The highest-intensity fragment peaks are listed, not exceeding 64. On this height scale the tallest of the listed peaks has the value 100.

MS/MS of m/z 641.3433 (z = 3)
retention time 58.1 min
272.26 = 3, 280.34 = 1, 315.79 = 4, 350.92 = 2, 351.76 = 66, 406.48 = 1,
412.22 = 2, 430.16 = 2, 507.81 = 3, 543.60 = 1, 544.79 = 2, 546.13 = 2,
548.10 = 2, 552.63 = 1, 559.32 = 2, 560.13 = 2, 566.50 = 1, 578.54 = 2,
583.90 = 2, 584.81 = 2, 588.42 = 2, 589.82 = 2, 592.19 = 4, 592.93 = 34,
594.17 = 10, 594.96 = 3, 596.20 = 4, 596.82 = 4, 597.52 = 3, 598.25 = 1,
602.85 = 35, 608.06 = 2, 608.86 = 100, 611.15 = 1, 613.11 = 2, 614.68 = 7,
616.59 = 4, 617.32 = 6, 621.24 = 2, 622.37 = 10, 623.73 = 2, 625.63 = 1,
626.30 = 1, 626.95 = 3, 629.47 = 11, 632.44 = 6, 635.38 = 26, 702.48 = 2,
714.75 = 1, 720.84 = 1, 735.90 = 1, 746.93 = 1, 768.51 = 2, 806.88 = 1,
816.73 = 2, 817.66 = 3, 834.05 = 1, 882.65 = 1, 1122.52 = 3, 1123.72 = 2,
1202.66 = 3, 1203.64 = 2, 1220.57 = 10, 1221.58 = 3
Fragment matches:
430.16 y4
1220.57 y11
351.76 b2^2 +(tmt)-K(tmt)D
507.81 b5^2 +PSQ
622.37 y6-H2O
1122.52 y11-H3PO4
592.93 b7-H3PO4^2
608.86 prec-H3PO4^3
635.38 prec-H2O^3
1123.72 y11-H3PO4 13C
1221.58 y11 13C
Suggested sequence: (tmt)-K(tmt)DPSQTS(ph)PLGTPR (confidence 0.80); (tmt)-K(tmt)DPSQT(ph)SPLGTPR (confidence 0.10)
The doubt is over which residue is modified.
Protein: Pleckstrin homology domain-containing family A member 6 (Plekha6, Q7TQG1); Observed mass: 1921.008 Da

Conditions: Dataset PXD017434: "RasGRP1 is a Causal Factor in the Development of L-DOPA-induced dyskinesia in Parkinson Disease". The specimen is from Mus musculus. Experimental condition: material: striatum; treatment: L-DOPA; extract: phosphopeptide enrichment (Fe-NTA). The sample was digested using trypsin. Fragmentation was carried out by CID, with Orbitrap Fusion as the instrument. Fragment tolerance: 0.5 m/z.